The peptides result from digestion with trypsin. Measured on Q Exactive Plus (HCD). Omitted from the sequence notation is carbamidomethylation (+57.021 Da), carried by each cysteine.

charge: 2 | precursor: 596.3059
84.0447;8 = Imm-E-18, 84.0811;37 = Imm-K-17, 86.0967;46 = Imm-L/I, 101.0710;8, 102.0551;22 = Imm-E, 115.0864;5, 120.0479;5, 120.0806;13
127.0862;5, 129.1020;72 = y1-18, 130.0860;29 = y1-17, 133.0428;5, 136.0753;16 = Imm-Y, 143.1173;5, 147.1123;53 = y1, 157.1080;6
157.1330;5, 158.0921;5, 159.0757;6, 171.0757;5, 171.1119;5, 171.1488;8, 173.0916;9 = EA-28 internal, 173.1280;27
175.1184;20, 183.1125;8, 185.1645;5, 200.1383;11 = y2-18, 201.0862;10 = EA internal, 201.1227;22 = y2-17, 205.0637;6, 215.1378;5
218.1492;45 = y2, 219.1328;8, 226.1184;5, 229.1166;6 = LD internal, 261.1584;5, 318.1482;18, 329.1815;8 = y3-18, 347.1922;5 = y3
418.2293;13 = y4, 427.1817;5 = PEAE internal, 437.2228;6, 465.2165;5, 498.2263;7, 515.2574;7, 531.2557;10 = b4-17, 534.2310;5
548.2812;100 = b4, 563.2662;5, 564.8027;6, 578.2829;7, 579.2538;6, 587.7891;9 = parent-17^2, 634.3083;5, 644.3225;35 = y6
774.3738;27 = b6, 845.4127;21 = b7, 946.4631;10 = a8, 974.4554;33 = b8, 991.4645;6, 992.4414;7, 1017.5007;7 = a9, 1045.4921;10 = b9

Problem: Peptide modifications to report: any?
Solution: No, none.

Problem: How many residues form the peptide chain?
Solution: Number of residues: 10.

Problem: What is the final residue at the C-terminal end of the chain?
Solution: The residue is lysine (K).

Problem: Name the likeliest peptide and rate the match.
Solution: RYLDPEAEAK [0.99]